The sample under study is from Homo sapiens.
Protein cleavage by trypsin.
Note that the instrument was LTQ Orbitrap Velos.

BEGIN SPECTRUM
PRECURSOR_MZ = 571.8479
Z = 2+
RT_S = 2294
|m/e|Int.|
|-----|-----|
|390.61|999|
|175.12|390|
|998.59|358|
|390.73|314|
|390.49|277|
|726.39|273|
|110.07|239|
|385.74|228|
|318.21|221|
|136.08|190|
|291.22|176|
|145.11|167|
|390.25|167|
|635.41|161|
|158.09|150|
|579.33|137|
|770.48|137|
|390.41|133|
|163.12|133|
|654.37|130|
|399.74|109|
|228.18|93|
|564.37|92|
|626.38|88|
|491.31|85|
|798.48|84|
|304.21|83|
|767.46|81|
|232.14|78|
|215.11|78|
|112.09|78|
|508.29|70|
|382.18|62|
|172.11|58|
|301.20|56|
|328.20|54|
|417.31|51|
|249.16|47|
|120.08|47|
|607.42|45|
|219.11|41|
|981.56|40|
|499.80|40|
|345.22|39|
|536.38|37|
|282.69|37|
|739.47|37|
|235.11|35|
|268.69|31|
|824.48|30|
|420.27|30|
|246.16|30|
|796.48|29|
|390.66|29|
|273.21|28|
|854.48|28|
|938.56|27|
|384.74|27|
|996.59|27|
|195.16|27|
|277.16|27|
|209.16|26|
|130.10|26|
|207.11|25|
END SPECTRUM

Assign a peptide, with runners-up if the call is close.
[+144.1021]-K[+144.1021]FAYLGR
ID confidence: confident

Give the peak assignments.
112.09 Imm-R-NH3; 120.08 Imm-F; 136.08 Imm-Y; 158.09 y1-NH3; 175.12 y1; 215.11 y2-NH3; 232.14 y2; 328.20 y3-NH3; 345.22 y3; 382.18 int. FAY; 399.74 b4++; 417.31 b1; 508.29 y4; 536.38 a2; 564.37 b2; 579.33 y5; 607.42 a3; 635.41 b3; 726.39 y6; 770.48 a4; 798.48 b4

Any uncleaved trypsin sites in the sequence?
It contains 1, located after K1.

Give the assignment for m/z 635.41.
For m/z 635.41, the assignment is b3: the first 3 residues (KFA), charge 1+.

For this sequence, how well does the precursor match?
That is an error of -3.4 ppm, since the calculated m/z is 571.8499.

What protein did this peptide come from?
Large ribosomal subunit protein uL13 (RPL13A, P40429), residues 134 to 140.